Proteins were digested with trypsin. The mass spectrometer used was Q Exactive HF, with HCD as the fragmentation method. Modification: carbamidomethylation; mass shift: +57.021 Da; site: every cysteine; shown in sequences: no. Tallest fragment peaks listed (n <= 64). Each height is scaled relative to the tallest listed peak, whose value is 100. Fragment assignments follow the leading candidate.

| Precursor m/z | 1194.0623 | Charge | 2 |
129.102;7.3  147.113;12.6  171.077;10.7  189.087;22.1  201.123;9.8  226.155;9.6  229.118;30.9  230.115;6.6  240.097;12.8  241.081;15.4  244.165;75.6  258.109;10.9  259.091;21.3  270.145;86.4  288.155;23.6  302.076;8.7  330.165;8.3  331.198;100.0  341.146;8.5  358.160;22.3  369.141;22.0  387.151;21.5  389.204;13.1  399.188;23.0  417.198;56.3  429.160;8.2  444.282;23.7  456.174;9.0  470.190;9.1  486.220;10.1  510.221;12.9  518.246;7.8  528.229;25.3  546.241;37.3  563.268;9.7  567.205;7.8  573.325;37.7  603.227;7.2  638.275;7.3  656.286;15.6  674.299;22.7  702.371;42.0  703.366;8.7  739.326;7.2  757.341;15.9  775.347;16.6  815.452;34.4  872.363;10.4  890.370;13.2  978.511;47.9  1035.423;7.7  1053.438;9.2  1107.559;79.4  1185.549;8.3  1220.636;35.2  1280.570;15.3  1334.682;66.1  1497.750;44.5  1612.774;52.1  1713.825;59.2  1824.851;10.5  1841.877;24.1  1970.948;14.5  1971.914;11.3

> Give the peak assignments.
147.11 -> y1 | 244.17 -> y2 | 331.20 -> y3 | 444.28 -> y4 | 573.33 -> y5 | 702.37 -> y6 | 815.45 -> y7 | 978.51 -> y8 | 1107.56 -> y9 | 1220.64 -> y10 | 1334.68 -> y11 | 1497.75 -> y12 | 1612.77 -> y13 | 1713.83 -> y14 | 1841.88 -> y15 | 189.09 -> b2 | 288.16 -> b3 | 417.20 -> b4 | 546.24 -> b5 | 674.30 -> b6 | 775.35 -> b7 | 890.37 -> b8 | 1053.44 -> b9 | 1280.57 -> b11 | 129.10 -> y1-H2O | 226.16 -> y2-H2O | 1824.85 -> y15-NH3 | 171.08 -> b2-H2O | 270.15 -> b3-H2O | 399.19 -> b4-H2O | 528.23 -> b5-H2O | 656.29 -> b6-H2O | 757.34 -> b7-H2O | 872.36 -> b8-H2O | 1035.42 -> b9-H2O | 389.20 -> a4 | 518.25 -> a5 | 1185.55 -> precursor-NH3++ | 201.12 -> internal-TV | 229.12 -> internal-VE | 230.12 -> internal-QT | 240.10 -> internal-EQ-H2O | 241.08 -> internal-EE-H2O | 258.11 -> internal-EQ | 259.09 -> internal-EE | 330.17 -> internal-TVE | 358.16 -> internal-VEE | 369.14 -> internal-EEQ-H2O | 387.15 -> internal-EEQ | 486.22 -> internal-VEEQ

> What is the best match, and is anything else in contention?
* STVEEQTDYNIEYLEELSPK	99%

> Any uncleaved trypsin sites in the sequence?
Zero missed sites.

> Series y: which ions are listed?
y1, y2, y3, y4, y5, y6, y7, y8, y9, y10, y11, y12, y13, y14 and y15.

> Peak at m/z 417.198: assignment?
The ion at m/z 417.198 is b4, corresponding to the first 4 residues (STVE), charge 1+.